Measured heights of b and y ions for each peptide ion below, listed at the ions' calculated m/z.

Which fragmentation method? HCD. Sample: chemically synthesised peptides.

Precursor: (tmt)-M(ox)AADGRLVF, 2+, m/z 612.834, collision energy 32
166.09, int 4 <y_1>
265.15, int 4 <y_2>
377.21, int 6 <b_1>
424.22, int 10 <b_6++>
448.24, int 3 <b_2>
480.76, int 5 <b_7++>
519.28, int 4 <b_3>
530.29, int 12 <b_8++>
591.36, int 100 <y_5>
634.31, int 27 <b_4>
706.39, int 4 <y_6>
777.43, int 7 <y_7>
848.46, int 19 <y_8>

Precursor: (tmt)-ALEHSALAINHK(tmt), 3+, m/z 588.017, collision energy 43
257.17, int 17 <y_2++>
301.21, int 20 <b_1>
314.19, int 8 <y_3++>
340.70, int 80 <b_4++>
376.28, int 71 <y_1>
384.22, int 92 <b_5++>
414.29, int 23 <b_2>
419.73, int 60 <b_6++>
476.28, int 17 <b_7++>
511.80, int 5 <b_8++>
513.33, int 42 <y_2>
543.33, int 100 <b_3>
610.36, int 10 <y_9++>
627.38, int 31 <y_3>
680.39, int 10 <b_4>
740.46, int 12 <y_4>
767.42, int 12 <b_5>
811.50, int 12 <y_5>
838.46, int 14 <b_6>
924.58, int 5 <y_6>
951.55, int 5 <b_7>
1022.58, int 5 <b_8>

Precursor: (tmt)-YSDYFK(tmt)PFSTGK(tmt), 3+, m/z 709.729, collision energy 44
376.28, int 17 <y_1>
393.23, int 30 <b_1>
433.30, int 30 <y_2>
480.27, int 13 <b_2>
534.34, int 24 <y_3>
595.29, int 100 <b_3>
611.88, int 7 <y_7++>
621.38, int 30 <y_4>
631.84, int 17 <b_6++>
680.37, int 2 <b_7++>
685.42, int 3 <y_8++>
753.91, int 3 <b_8++>
758.36, int 29 <b_4>
766.95, int 7 <y_9++>
768.45, int 11 <y_5>
824.46, int 2 <y_10++>
865.50, int 73 <y_6>
867.98, int 3 <y_11++>
905.42, int 18 <b_5>
1262.68, int 2 <b_6>

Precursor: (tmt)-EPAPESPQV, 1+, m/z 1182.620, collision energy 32
246.14, int 5 <y_2>
343.20, int 60 <y_3>
359.21, int 88 <b_1>
430.23, int 23 <y_4>
456.27, int 22 <b_2>
527.30, int 100 <b_3>
624.36, int 4 <b_4>
656.33, int 59 <y_6>
727.36, int 6 <y_7>
753.40, int 54 <b_5>
824.41, int 54 <y_8>
840.43, int 64 <b_6>
937.48, int 2 <b_7>
1065.54, int 11 <b_8>

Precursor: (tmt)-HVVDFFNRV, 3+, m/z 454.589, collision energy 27
184.12, int 6 <b_1++>
233.65, int 23 <b_2++>
268.15, int 3 <y_4++>
274.19, int 2 <y_2>
283.19, int 19 <b_3++>
340.70, int 68 <b_4++>
341.69, int 9 <y_5++>
367.23, int 100 <b_1>
388.23, int 25 <y_3>
399.20, int 2 <y_6++>
414.23, int 4 <b_5++>
448.73, int 2 <y_7++>
466.30, int 99 <b_2>
535.30, int 47 <y_4>
565.37, int 8 <b_3>
680.39, int 23 <b_4>
682.37, int 39 <y_5>
797.39, int 85 <y_6>
827.46, int 4 <b_5>
896.46, int 10 <y_7>

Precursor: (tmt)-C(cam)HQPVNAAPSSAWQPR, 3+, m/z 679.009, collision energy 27
272.17, int 6 <y_2>
328.16, int 37 <b_3++>
376.69, int 12 <b_4++>
390.20, int 1 <b_1>
400.23, int 2 <y_3>
426.22, int 36 <b_5++>
464.74, int 31 <y_8++>
483.24, int 39 <b_6++>
500.25, int 3 <y_9++>
518.76, int 100 <b_7++>
527.26, int 14 <b_2>
554.28, int 66 <b_8++>
586.31, int 5 <y_4>
646.32, int 3 <b_10++>
655.32, int 40 <b_3>
690.85, int 5 <y_13++>
744.38, int 7 <y_6>
831.41, int 7 <y_7>
851.44, int 3 <b_5>
928.46, int 87 <y_8>
965.48, int 1 <b_6>
999.50, int 11 <y_9>
1036.52, int 3 <b_7>
1070.54, int 5 <y_10>
1107.56, int 9 <b_8>
1184.58, int 11 <y_11>

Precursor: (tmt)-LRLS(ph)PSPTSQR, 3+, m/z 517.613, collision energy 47
175.12, int 51 <y_1>
250.18, int 100 <b_2++>
294.66, int 4 <y_5++>
303.18, int 7 <y_2>
306.72, int 5 <b_3++>
343.25, int 24 <b_1>
390.21, int 10 <y_3>
491.26, int 15 <y_4>
499.36, int 6 <b_2>
588.31, int 36 <y_5>
675.34, int 11 <y_6>
772.39, int 18 <y_7>

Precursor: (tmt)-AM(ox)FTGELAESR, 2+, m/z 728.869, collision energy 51
175.12, int 81 <y_1>
262.15, int 100 <y_2>
301.21, int 78 <b_1>
391.19, int 6 <y_3>
448.24, int 10 <b_2>
462.23, int 10 <y_4>
575.31, int 22 <y_5>
595.31, int 2 <b_3>
696.36, int 2 <b_4>
704.36, int 3 <y_6>
753.38, int 3 <b_5>
761.38, int 48 <y_7>
862.43, int 3 <y_8>
882.42, int 3 <b_6>
1009.49, int 3 <y_9>

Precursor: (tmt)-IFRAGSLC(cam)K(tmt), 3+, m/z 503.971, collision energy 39
268.66, int 14 <y_2++>
323.72, int 21 <b_3++>
325.20, int 5 <y_3++>
343.25, int 31 <b_1>
359.23, int 2 <b_4++>
376.28, int 50 <y_1>
387.74, int 7 <b_5++>
431.26, int 7 <b_6++>
487.80, int 4 <b_7++>
490.32, int 15 <b_2>
510.79, int 4 <y_7++>
536.31, int 100 <y_2>
567.82, int 6 <b_8++>
584.33, int 23 <y_8++>
649.39, int 21 <y_3>
736.42, int 8 <y_4>
793.44, int 9 <y_5>
861.51, int 2 <b_6>
864.48, int 11 <y_6>
974.60, int 1 <b_7>

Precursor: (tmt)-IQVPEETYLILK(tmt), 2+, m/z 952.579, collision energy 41
343.25, int 47 <b_1>
376.28, int 27 <y_1>
471.31, int 100 <b_2>
489.36, int 23 <y_2>
570.38, int 29 <b_3>
602.44, int 12 <y_3>
715.53, int 6 <y_4>
796.48, int 3 <b_5>
878.59, int 3 <y_5>
925.52, int 4 <b_6>
979.64, int 2 <y_6>
1026.57, int 4 <b_7>
1108.68, int 1 <y_7>
1189.63, int 3 <b_8>
1302.71, int 2 <b_9>
1334.78, int 5 <y_9>

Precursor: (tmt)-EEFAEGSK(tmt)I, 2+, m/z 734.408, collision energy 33
359.21, int 48 <b_1>
488.26, int 79 <b_2>
489.36, int 22 <y_2>
576.39, int 11 <y_3>
633.41, int 72 <y_4>
635.32, int 46 <b_3>
668.86, int 100 <b_8++>
706.36, int 34 <b_4>
762.46, int 41 <y_5>
833.49, int 56 <y_6>
835.40, int 63 <b_5>
892.42, int 10 <b_6>
979.46, int 16 <b_7>
980.56, int 45 <y_7>
1109.60, int 44 <y_8>

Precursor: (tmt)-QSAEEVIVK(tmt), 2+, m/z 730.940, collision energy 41
358.23, int 54 <b_1>
376.28, int 75 <y_1>
445.26, int 32 <b_2>
475.34, int 57 <y_2>
516.30, int 21 <b_3>
588.43, int 37 <y_3>
645.34, int 39 <b_4>
687.50, int 20 <y_4>
774.38, int 100 <b_5>
816.54, int 15 <y_5>
873.45, int 76 <b_6>
945.58, int 9 <y_6>
986.54, int 45 <b_7>
1016.62, int 9 <y_7>
1085.60, int 17 <b_8>
1103.65, int 16 <y_8>

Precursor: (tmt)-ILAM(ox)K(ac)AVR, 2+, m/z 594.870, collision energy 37
175.12, int 100 <y_1>
258.17, int 13 <y_4++>
274.19, int 9 <y_2>
343.25, int 88 <b_1>
345.22, int 8 <y_3>
422.76, int 6 <b_5++>
456.34, int 35 <b_2>
515.33, int 17 <y_4>
527.38, int 31 <b_3>
674.41, int 3 <b_4>
844.52, int 4 <b_5>
846.49, int 5 <y_7>
915.55, int 2 <b_6>